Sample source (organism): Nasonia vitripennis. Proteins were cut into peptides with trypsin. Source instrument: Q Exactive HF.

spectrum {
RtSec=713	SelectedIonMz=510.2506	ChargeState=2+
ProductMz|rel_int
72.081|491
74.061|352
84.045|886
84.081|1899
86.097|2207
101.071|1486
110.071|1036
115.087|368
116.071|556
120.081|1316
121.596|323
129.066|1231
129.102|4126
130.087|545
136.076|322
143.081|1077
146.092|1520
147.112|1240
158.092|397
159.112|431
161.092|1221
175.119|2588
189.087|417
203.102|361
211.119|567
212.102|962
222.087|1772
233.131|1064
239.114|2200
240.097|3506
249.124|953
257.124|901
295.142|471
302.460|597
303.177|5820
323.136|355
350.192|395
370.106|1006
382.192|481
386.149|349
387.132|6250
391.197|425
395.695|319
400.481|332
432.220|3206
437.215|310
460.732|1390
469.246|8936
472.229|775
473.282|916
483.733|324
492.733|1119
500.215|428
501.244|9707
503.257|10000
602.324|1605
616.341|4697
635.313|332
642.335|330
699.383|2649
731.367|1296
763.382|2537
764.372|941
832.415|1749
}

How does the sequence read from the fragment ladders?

Neutral precursor mass: 1018.487 Da, from m/z 510.2506 at charge 2+.

y-ion series, C-terminus onward, starting at 19.018 (water plus a proton):
y1 175.119: +156.101 = R
y2 303.177: +128.058 = Q
y3 432.220: +129.043 = E
y4 503.257: +71.037 = A
y5 616.341: +113.084 = L/I
y6 763.382: +147.041 = M(+15.99)
Delta mass, final y ion to intact peptide (MH+): 256.11 = maybe Q + Q

From these steps alone: <gap 256.11>M(ox)LAEQR. L stands for leucine or isoleucine, which have the same mass.

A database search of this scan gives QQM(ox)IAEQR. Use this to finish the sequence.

256.11 = QQ (calculated 256.117)
Its calculated mass is 1018.487 Da, and the precursor gives 1018.487.

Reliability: confident, 99%
Peak labels: imm(E-H2O) 84.045, imm(L/I) 86.097, a1 101.071, y1-NH3 158.092, y1 175.119, b2-H2O 239.114, b2-NH3 240.097, b2 257.124, y2 303.177, y6-CH4SO^2+ 350.192, y6^2+ 382.192, b3-H2O 386.149, b3-NH3 387.132, y3 432.220, y7-H2O^2+ 437.215, b4-NH3 500.215, precursor-H2O^2+ 501.244, y4 503.257, y5 616.341, y6-CH4SO 699.383, y6 763.382